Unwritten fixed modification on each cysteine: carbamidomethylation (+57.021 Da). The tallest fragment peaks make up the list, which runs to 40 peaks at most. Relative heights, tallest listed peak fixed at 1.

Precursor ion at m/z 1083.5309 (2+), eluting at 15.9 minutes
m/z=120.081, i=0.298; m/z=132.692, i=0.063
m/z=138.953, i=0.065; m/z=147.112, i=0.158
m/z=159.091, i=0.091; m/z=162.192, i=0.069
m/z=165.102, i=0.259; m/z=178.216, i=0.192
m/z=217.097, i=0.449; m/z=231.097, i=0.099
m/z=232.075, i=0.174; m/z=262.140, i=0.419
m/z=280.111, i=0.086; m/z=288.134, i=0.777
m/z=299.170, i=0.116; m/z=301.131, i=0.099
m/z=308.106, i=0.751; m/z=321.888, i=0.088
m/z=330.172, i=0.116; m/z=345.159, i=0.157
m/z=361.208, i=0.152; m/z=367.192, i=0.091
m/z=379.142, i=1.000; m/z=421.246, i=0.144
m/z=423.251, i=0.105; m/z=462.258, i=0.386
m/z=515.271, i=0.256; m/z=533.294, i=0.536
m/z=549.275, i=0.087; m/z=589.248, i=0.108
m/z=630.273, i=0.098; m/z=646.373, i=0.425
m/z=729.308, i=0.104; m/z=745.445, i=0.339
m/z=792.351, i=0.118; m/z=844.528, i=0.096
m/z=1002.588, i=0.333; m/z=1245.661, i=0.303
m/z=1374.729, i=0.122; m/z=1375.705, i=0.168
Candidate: FCALNWEDQSAVVLATVDK [high]
Precursor error: +0.4 ppm; Share of listed intensity explained: 66%; Bond coverage: 13 of 18; Neutral mass: 2165.047 Da
Annotation: {"b3": 379.142, "b2": 308.106, "y5": 533.294, "y6": 646.373, "y2": 262.140, "y4": 462.258, "y7": 745.445, "y10": 1002.588, "y12": 1245.661, "F immonium": 120.081, "int. CA": 232.075, "y1": 147.112, "int. CAL": 345.159, "y3": 361.208, "y13": 1374.729, "b6": 792.351, "int. ALN": 299.170, "b5-NH3": 589.248, "int. NW": 301.131, "y8": 844.528, "W immonium": 159.091, "a2": 280.111}

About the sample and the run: Proteins were proteolysed with trypsin. Data were collected on Orbitrap Fusion Lumos.